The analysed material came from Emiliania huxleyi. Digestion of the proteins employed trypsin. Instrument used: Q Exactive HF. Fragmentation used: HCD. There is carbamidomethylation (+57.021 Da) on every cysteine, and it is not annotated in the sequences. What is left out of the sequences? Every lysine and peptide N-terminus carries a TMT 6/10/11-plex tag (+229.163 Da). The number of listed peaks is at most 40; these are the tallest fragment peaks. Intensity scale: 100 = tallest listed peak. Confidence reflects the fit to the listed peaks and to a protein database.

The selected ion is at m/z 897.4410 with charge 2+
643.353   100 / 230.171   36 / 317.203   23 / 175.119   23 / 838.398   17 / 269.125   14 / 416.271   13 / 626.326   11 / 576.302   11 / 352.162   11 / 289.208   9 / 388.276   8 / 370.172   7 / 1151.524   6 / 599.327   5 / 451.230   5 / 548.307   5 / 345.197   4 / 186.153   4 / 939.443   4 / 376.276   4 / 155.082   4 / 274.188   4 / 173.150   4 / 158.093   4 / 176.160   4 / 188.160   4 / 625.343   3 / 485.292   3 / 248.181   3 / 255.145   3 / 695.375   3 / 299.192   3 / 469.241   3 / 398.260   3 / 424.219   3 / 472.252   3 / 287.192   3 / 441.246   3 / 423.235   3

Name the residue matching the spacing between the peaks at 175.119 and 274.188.
A difference of 99.069 is observed; it matches valine (V), residue mass 99.068.

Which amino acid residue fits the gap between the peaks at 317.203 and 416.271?
Here the gap is 99.068, a match for valine (V) with its residue mass of 99.068.

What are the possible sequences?
- SVCFDTPDPGNTVR (confidence 0.99)

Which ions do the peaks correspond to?
internal PG = 155.082 | y(1)-NH3 = 158.093 | y(1) = 175.119 | whole tag = 230.171 | internal PGN = 269.125 | y(2) = 274.188 | a(1) = 289.208 | b(1) = 317.203 | internal PGNT = 370.172 | a(2) = 388.276 | b(2)-H2O = 398.260 | b(2) = 416.271 | internal PGNTV = 469.241 | y(4)-NH3 = 472.252 | a(3) = 548.307 | b(3) = 576.302 | y(6)-H2O = 625.343 | y(6)-NH3 = 626.326 | y(6) = 643.353 | b(5) = 838.398 | b(6) = 939.443 | b(8) = 1151.524

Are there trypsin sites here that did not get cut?
There are none.

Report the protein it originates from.
Uncharacterized protein (EHUX00137_LOCUS36808, A0A7S3WYB4), residues 227 to 240; the same sequence is also encoded elsewhere (other genes: 1).